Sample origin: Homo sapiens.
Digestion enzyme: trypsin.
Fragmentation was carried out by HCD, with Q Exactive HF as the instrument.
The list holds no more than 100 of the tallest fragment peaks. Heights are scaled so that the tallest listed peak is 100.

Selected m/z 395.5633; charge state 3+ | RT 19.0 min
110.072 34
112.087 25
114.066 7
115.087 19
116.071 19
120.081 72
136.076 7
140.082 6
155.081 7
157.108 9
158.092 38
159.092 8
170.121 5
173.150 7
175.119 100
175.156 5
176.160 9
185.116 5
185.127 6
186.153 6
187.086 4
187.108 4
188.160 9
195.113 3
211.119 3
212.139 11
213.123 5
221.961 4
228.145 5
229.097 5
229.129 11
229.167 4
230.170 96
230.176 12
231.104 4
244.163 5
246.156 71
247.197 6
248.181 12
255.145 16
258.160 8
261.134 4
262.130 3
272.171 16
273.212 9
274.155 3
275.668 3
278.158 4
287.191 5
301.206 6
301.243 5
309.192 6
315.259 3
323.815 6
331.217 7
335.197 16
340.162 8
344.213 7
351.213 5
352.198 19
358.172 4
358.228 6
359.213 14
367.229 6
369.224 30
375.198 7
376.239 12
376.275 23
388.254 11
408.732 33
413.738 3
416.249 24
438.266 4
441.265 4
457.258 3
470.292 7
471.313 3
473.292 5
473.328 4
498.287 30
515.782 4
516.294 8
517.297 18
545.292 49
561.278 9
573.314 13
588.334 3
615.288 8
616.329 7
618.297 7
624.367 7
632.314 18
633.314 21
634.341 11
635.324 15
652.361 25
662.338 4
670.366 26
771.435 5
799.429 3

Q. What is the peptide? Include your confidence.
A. [+229.1629]-ERPGFPPR (99%)

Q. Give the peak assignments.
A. 112.09: imm. R-NH3, 120.08: imm. F, 157.11: y(1)-H2O, 158.09: y(1)-NH3, 175.12: y(1), 185.12: y(3)²⁺, 230.17: cleaved tag, 255.15: y(2)-NH3, 258.16: b(2)²⁺, 272.17: y(2), 331.22: a(1), 335.20: b(4)²⁺, 351.21: y(3)-H2O, 352.20: y(3)-NH3, 359.21: b(1), 369.22: y(3), 408.73: b(5)²⁺, 413.74: y(7)²⁺, 457.26: b(6)²⁺, 498.29: b(2)-NH3, 516.29: y(4), 573.31: y(5), 652.36: b(4)-NH3, 670.37: y(6), 799.43: b(5)-NH3

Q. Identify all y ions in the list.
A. y1, y2, y3, y4, y5, y6 and y7.

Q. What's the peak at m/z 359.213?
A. The ion observed at m/z 359.213 is b(1). It represents the first residue (E), charge 1+.

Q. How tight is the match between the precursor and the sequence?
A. The calculated m/z comes out at 395.5628, for an error of +1.3 ppm.

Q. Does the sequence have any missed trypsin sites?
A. No missed cleavages.